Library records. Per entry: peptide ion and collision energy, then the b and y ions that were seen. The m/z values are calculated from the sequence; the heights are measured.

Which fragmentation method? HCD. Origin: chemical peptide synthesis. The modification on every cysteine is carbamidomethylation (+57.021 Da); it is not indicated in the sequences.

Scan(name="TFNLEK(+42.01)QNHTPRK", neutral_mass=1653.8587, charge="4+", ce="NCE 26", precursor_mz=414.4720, data=[(147.113,12,"y1+"),(249.123,25,"b2+"),(319.690,4,"y5++"),(363.166,32,"b3+"),(376.712,16,"y6++"),(400.267,19,"y3+"),(431.574,11,"y10+++"),(440.741,21,"y7++"),(476.250,13,"b4+"),(501.314,18,"y4+"),(525.794,100,"y8++"),(590.315,57,"y9++"),(638.373,12,"y5+"),(646.857,25,"y10++"),(703.879,9,"y11++"),(752.416,5,"y6+")])

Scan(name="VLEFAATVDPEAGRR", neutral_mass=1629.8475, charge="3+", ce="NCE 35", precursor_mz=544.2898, data=[(175.119,7,"y1+"),(213.160,23,"b2+"),(230.143,3,"y4++"),(342.202,6,"b3+"),(343.191,100,"y6++"),(400.704,2,"y7++"),(450.238,3,"y8++"),(459.279,4,"y4+"),(500.762,8,"y9++"),(536.281,13,"y10++"),(571.799,16,"y11++"),(645.333,19,"y12++"),(685.374,23,"y6+"),(709.855,22,"y13++"),(766.397,5,"y14++"),(800.401,2,"y7+")])

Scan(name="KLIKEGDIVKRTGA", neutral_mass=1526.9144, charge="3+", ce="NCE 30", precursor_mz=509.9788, data=[(147.076,8,"y2+"),(242.186,14,"b2+"),(266.664,3,"y5++"),(316.198,12,"y6++"),(355.270,9,"b3+"),(372.740,38,"y7++"),(392.732,8,"b7++"),(404.225,9,"y4+"),(430.253,4,"y8++"),(449.274,4,"b8++"),(458.764,13,"y9++"),(483.365,3,"b4+"),(523.285,17,"y10++"),(532.320,42,"y5+"),(587.333,63,"y11++"),(631.389,27,"y6+"),(643.875,100,"y12++"),(700.417,80,"y13++"),(744.473,9,"y7+"),(784.456,15,"b7+"),(859.500,3,"y8+"),(897.540,5,"b8+"),(916.521,9,"y9+"),(1045.564,9,"y10+")])

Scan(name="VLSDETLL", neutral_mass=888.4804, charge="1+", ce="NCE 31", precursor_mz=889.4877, data=[(132.102,3,"y1+"),(213.160,100,"b2+"),(245.186,23,"y2+"),(300.192,30,"b3+"),(346.234,13,"y3+"),(415.219,50,"b4+"),(544.261,43,"b5+"),(645.309,95,"b6+"),(758.393,30,"b7+")])